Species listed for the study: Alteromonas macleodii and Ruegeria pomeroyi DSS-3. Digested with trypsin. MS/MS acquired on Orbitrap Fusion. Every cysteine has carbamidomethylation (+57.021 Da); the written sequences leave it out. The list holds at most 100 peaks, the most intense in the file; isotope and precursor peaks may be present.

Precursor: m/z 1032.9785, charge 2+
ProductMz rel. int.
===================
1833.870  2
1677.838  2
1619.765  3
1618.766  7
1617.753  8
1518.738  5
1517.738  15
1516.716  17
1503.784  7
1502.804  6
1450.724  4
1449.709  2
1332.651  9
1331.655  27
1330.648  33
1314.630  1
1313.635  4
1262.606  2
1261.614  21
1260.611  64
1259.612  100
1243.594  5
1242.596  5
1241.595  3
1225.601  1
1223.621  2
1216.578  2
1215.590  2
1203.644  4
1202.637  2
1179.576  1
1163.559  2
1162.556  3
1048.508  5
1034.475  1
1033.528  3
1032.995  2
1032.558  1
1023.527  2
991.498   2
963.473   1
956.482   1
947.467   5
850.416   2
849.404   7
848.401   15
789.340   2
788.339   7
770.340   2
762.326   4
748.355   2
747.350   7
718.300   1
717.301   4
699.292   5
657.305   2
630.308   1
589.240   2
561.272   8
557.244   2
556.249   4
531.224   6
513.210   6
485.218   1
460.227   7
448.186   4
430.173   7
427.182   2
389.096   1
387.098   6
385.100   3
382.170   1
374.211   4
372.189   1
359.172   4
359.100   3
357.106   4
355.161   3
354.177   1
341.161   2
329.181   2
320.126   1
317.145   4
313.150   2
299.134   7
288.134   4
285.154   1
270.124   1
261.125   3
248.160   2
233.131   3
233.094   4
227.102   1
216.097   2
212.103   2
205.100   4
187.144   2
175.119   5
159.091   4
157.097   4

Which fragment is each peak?
y1 at 175.119; y4 at 460.227; y5 at 561.272; y6 at 747.350; y7 at 848.401; y8 at 947.467; y9 at 1048.508; y10 at 1162.556; y11 at 1259.612; y11 2+ at 630.308; y12 at 1330.648; y13 at 1516.716; b2 at 233.094; b3 at 320.126; b5 at 448.186; y11-H2O at 1241.595; y11-NH3 at 1242.596; y12-NH3 at 1313.635; y12-NH3 2+ at 657.305; b5-H2O at 430.173; b6-H2O at 531.224; b7-H2O at 717.301; b8-H2O at 788.339; a2 at 205.100; PN internal at 212.103; NT internal at 216.097; TW-H2O internal at 270.124; TW internal at 288.134; PNT internal at 313.150; SGAT internal at 317.145; ATW-H2O internal at 341.161; ATW internal at 359.172; immonium W at 159.091; b7-H2O iso1 at 718.300; y6 iso1 at 748.355; b8-H2O iso1 at 789.340; y7 iso1 at 849.404; y10 iso1 at 1163.559; y11-NH3 iso1 at 1243.594; y11 iso1 at 1260.611; y11 iso2 at 1261.614; y12-NH3 iso1 at 1314.630; y12 iso1 at 1331.655; y12 iso2 at 1332.651

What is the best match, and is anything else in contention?
TMSGATWAPNTVTWTGNNR
Chance of being right: 0.99
Other possibilities: nothing close